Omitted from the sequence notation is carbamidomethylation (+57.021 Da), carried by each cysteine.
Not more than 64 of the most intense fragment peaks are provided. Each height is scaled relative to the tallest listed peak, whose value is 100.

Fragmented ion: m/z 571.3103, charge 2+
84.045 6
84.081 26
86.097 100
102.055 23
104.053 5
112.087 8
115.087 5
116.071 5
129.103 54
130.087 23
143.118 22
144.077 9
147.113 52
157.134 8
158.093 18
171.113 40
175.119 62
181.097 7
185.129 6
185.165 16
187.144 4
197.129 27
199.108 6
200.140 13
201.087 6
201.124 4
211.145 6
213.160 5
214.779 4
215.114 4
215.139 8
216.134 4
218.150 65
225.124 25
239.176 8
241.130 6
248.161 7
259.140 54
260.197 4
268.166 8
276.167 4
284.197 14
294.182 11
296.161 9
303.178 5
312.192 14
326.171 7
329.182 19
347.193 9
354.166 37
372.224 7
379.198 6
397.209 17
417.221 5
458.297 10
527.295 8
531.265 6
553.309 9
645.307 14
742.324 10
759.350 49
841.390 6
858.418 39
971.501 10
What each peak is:
| m/z | ion |
|---|---|
| 175.119 | y1 +R |
| 303.178 | y3 +GA |
| 417.221 | y4 +N |
| 531.265 | y5 +N |
| 645.307 | y6 +N |
| 759.350 | y7 +N |
| 858.418 | y8 +V |
| 971.501 | y9 +I |
| 171.113 | b2 +VA |
| 284.197 | b3 +I |
| 158.093 | y1-NH3 |
| 742.324 | y7-NH3 |
| 841.390 | y8-NH3 |
| 143.118 | a2 |
| 86.097 | immonium L/I |
| 112.087 | immonium R-NH3 |
What it could be:
* VAIVNNNNGAR [fairly high, 90%]
Molecular formula: C46H80N18O16 | Theoretical neutral mass: 1140.6000 Da | Explained intensity: 38% | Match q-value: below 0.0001 | Stretches of unproven order: V1-A2, G9-A10

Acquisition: The sample under study is from Staphylococcus aureus. Sample conditions: strain: SA191REV (sequence type 239); material: cells; medium: LB. Cleaved with trypsin. The mass spectrometer was Q Exactive HF.